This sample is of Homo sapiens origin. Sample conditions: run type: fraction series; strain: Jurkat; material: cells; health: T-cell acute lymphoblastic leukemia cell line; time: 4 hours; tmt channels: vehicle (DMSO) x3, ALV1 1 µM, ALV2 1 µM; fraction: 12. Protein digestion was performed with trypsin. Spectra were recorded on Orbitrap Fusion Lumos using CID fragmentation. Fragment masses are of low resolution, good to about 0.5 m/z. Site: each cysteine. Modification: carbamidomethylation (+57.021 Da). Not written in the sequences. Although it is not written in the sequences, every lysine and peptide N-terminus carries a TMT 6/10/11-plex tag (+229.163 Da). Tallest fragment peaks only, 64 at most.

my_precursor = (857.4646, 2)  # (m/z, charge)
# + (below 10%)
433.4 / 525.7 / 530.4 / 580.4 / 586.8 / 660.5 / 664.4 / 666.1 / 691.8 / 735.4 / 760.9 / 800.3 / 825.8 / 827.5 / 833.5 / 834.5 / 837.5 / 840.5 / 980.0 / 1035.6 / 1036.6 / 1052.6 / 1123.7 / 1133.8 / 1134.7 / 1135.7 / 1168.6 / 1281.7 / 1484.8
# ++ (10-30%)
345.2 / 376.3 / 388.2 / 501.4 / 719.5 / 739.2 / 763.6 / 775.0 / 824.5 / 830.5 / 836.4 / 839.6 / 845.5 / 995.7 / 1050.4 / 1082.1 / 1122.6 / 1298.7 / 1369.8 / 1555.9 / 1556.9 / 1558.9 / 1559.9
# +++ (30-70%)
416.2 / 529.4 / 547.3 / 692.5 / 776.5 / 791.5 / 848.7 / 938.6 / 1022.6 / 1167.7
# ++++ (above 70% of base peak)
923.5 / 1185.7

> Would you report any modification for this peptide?
None.

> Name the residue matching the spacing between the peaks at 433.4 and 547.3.
It works out to 113.9, which fits asparagine (N) (residue mass 114.0).

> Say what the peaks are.
376.3 y1 | 433.4 y2 | 547.3 y3 | 719.5 y5 | 776.5 y6 | 923.5 y7 | 1022.6 y8 | 1185.7 y9 | 1298.7 y10 | 1369.8 y11 | 345.2 b1 | 416.2 b2 | 529.4 b3 | 692.5 b4 | 791.5 b5 | 938.6 b6 | 995.7 b7 | 1052.6 b8 | 1167.7 b9 | 1281.7 b10 | 388.2 a2 | 501.4 a3 | 664.4 a4 | 763.6 a5 | 848.7 prec-H2O(2+)

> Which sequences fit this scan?
  DAIYVFGGDNGK - 99%

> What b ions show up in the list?
b1, b2, b3, b4, b5, b6, b7, b8, b9 and b10.